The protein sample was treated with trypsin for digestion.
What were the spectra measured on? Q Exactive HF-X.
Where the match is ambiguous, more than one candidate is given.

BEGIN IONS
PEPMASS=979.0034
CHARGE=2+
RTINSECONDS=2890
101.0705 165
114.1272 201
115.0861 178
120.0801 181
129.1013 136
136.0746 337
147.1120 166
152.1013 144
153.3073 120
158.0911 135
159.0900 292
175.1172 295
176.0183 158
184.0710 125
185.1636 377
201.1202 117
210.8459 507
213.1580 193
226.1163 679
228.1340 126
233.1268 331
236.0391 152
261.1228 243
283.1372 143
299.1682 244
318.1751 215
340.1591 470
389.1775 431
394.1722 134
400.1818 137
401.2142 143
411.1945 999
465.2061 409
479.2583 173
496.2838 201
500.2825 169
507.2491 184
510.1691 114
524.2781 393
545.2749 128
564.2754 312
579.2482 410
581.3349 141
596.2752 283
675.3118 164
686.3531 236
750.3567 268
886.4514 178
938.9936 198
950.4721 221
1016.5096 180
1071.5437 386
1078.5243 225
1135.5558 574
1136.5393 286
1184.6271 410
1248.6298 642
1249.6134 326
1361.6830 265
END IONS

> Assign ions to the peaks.
147.1120 = y1 +K; 318.1751 = y3 +NG; 465.2061 = y4 +M[+15.9949]; 564.2754 = y5 +V; 750.3567 = y6 +W; 950.4721 = y8 +SL; 1078.5243 = y10 +GA; 1135.5558 = y11 +G; 1248.6298 = y12 +I; 886.4514 = y17 2+; 283.1372 = b3 +NAP; 411.1945 = b4 +Q; 596.2752 = b6 +NA; 129.1013 = y1-H2O; 401.2142 = y4-CH4SO; 686.3531 = y6-CH4SO; 1071.5437 = y11-CH4SO; 1184.6271 = y12-CH4SO; 394.1722 = b4-NH3; 579.2482 = b6-NH3; 158.0911 = a2; 228.1340 = int. IGG; 299.1682 = int. NAI; 340.1591 = int. PQN; 524.2781 = int. PQNAI; 101.0705 = imm Q; 159.0900 = imm W

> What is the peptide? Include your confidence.
NAPQNAIIGGASLWVM[+15.9949]NGK, high, 99%

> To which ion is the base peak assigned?
m/z 411.1945 is labelled b4, which refers to the first 4 residues (NAPQ), charge 1+.